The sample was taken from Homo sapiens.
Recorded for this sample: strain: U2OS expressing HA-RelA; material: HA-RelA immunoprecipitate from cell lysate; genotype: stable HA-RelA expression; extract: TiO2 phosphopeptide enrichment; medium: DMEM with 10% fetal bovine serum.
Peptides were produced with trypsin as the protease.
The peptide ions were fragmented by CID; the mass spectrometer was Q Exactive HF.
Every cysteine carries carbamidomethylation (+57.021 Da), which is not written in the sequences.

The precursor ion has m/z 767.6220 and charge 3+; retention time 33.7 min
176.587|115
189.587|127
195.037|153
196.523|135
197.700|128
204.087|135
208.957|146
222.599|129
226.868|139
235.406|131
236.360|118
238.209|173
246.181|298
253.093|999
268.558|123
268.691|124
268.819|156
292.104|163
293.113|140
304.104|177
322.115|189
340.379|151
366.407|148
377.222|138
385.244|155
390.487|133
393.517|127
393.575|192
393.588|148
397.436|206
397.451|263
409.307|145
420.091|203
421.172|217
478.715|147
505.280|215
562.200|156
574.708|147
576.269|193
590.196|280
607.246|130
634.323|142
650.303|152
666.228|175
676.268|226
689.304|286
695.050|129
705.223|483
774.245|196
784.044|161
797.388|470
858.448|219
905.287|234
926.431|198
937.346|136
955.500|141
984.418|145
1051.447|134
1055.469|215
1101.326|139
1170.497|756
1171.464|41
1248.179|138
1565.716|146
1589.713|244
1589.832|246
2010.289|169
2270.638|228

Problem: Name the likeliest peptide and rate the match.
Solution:
#1 HDS(+79.97)GLDS(+79.97)MKDEEYEQMVK, probability 99%

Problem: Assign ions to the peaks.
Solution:
ion	m/z
y2	246.181
y3	377.222
y4	505.280
y5	634.323
y6	797.388
y7	926.431
y8	1055.469
y9	1170.497
b2	253.093
b3	420.091
b5	590.196
b6	705.223
b3-H3PO4	322.115
b6-H3PO4	607.246
b7-H3PO4	774.245
b8-H3PO4	905.287
b10-H3PO4++	574.708
a5	562.200
internal-YEQ	421.172